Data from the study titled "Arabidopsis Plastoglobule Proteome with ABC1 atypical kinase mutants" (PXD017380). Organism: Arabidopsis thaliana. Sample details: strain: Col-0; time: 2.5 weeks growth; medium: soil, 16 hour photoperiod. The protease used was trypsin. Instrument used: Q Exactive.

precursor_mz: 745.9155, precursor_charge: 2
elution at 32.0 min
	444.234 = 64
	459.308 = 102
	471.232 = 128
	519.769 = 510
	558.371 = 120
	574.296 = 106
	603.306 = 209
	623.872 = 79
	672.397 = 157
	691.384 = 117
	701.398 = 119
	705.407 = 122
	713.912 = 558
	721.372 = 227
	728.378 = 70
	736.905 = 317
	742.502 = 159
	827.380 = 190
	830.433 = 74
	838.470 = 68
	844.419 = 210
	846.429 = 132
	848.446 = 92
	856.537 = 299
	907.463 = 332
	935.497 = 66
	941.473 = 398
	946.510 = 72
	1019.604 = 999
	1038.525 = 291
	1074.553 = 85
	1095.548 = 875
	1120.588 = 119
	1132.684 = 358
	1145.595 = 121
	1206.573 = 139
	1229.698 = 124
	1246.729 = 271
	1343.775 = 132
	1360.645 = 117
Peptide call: M(ox)PNIYNALVVKGR
Certainty: 99%
Not ruled out: none
Modified residues: oxidation on M1
Calculated monoisotopic mass: 1489.8075 Da
Backbone bonds with an ion: 8 of 12
Protein: ATP synthase subunit beta, chloroplastic (atpB, P19366)
Organism: Arabidopsis thaliana
Peaks accounted for: {"459.31": "y4", "558.37": "y5", "742.50": "y7", "856.54": "y8", "1019.60": "y9", "1132.68": "y10", "1246.73": "y11", "623.87": "y11²⁺", "1343.78": "y12", "672.40": "y12²⁺", "1229.70": "y11-NH3", "713.91": "p-CH4SO²⁺", "736.91": "p-H2O²⁺"}